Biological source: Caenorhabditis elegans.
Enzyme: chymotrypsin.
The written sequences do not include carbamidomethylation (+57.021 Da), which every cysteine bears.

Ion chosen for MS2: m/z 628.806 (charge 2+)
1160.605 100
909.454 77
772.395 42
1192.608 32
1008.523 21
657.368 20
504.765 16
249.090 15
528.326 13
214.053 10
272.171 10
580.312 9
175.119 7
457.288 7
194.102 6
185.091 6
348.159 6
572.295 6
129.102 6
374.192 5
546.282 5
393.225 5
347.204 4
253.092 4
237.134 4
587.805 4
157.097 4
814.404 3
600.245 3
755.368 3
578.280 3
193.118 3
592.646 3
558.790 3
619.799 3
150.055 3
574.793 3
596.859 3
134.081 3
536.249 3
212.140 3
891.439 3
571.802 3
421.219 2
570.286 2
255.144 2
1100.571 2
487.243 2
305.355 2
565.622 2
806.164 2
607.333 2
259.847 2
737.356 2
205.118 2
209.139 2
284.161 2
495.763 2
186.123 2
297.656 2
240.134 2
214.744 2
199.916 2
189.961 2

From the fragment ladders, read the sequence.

The precursor, m/z 628.806 with charge state 2+, has neutral mass 1255.597 Da.

y series, read from the C-terminus, beginning at water plus a proton (19.018):
y1 175.119: +156.101 = R
y2 272.171: +97.052 = P
y4 457.288: +185.117 = a gap that could be G + K
y5 528.326: +71.038 = A
y6 657.368: +129.042 = E
y7 772.395: +115.027 = D
y8 909.454: +137.059 = H
y9 1008.523: +99.069 = V
How far from the last y ion to MH+? 248.08 = a gap that could be M(+15.99) + T

The b ladder begins at 1.007 (a proton) and is read from the N-terminus:
b2 249.090: +248.083 = a gap that could be M(+15.99) + T
b3 348.159: +99.069 = V
b5 600.245: +252.086 = a gap that could be D + H

Combined: <gap 248.083>VHDEA<gap 185.117>PR. These steps give only the mass of each gap.

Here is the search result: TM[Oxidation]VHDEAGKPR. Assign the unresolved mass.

TM[Oxidation] accounts for the 248.083 gap (calc. 248.083).
GK accounts for the 185.117 gap (calc. 185.116).
The peptide's calculated mass is 1255.598 Da.

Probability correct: 99%
Identified fragments:
y1	175.12
b2-CH4SO	185.09
int(GK)	186.12
int(VH-CO)	209.14
int(VH)	237.13
b2	249.09
int(HD)	253.09
y2-NH3	255.14
y2	272.17
b3-CH4SO	284.16
b3	348.16
b4-CH4SO	421.22
y4	457.29
y9-H2O²⁺	495.76
y9²⁺	504.77
y5	528.33
b5-CH4SO	536.25
y10-CH4SO²⁺	546.28
y10²⁺	578.28
b5	600.25
precursor-H2O²⁺	619.80
y6	657.37
y7-NH3	755.37
y7	772.40
y8-H2O	891.44
y8	909.45
y9	1008.52